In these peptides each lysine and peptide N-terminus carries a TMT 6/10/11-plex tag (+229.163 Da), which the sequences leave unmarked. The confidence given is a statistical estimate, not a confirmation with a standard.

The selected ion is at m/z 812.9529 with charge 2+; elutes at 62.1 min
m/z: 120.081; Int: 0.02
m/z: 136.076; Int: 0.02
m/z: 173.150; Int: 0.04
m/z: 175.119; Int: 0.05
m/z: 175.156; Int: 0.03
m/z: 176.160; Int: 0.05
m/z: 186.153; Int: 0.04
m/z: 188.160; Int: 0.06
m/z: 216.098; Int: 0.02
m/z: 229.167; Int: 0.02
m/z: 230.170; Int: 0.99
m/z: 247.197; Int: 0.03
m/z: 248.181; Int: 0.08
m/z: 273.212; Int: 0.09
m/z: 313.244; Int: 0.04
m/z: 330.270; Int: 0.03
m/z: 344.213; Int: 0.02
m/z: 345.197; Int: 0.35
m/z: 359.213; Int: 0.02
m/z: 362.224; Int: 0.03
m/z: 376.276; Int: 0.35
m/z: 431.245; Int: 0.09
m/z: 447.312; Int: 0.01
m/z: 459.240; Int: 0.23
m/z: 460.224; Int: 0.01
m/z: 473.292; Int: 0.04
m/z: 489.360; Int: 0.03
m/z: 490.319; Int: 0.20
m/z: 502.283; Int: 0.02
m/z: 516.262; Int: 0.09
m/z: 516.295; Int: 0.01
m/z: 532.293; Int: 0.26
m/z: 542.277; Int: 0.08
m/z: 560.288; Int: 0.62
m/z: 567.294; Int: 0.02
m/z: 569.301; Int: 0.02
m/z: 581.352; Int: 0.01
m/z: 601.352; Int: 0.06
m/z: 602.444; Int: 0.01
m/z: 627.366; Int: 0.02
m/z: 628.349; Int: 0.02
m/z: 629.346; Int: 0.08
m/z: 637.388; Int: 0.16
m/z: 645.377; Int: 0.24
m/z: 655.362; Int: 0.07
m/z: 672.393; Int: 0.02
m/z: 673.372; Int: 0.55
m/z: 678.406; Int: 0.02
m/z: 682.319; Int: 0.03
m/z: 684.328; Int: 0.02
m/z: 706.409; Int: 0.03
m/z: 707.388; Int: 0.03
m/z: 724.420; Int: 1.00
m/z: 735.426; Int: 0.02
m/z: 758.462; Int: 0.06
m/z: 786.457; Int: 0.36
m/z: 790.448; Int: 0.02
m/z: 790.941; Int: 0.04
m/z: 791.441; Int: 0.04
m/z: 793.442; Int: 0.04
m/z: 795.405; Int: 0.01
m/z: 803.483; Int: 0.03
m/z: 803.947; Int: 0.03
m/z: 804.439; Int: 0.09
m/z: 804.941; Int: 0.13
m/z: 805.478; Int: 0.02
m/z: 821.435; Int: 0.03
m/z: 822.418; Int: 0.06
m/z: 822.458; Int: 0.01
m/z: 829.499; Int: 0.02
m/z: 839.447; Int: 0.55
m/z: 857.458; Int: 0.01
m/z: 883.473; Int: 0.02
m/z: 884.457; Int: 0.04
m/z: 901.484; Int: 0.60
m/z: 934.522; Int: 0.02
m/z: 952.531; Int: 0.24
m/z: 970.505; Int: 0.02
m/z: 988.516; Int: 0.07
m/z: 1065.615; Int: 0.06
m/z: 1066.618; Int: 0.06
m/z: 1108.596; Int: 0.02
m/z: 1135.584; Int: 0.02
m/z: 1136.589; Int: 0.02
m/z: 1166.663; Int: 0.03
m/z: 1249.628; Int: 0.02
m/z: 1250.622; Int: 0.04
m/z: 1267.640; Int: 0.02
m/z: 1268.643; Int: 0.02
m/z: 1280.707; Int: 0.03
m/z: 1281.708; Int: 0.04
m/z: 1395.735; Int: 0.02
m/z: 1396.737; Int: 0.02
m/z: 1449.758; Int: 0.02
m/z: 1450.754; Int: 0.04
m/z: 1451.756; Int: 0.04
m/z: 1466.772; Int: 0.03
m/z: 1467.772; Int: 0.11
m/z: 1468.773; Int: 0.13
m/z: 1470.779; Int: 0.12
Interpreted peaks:
mz,ion
120.081,imm F
216.098,internal NT
230.170,whole tag
345.197,b_1
376.276,y_1
431.245,a_2
459.240,b_2
473.292,y_2-NH3
490.319,y_2
532.293,a_3
542.277,b_3-H2O
560.288,b_3
637.388,y_3
645.377,a_4
655.362,b_4-H2O
673.372,b_4
706.409,y_4-H2O
707.388,y_4-NH3
724.420,y_4
758.462,a_5
786.457,b_5
803.947,parent-H2O^2
804.439,parent-NH3^2
804.941,parent-NH3^2 iso1
821.435,y_5-H2O
822.418,y_5-NH3
839.447,y_5
883.473,b_6-H2O
884.457,b_6-NH3
901.484,b_6
934.522,y_6-H2O
952.531,y_6
970.505,b_7-H2O
988.516,b_7
1065.615,y_7
1066.618,y_7 iso1
1135.584,b_8
1136.589,b_8 iso1
1166.663,y_8
1249.628,b_9
1280.707,y_9
Likeliest peptide: DNTILDSFNK (0.99)
PTMs: only the fixed ones | Elemental formula: C66[13C]8H119N15[15N]2O23 | Intensity explained: 79% | Bonds covered: 9 of 9 | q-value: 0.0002 | Protein match: Synapse-associated protein of 47 kDa (Sap47, Q960T2) | Taxon: Drosophila melanogaster | Order taken from the database: none

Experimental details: Source organism: Drosophila melanogaster. Sample details: run type: fraction series; strain: w1118; material: thorax (skeletal muscle), male; mixed conditions: age 1 week and 8 weeks; fraction: 14. Peptides were produced with trypsin as the protease. How were the spectra acquired? On Orbitrap Fusion, using HCD.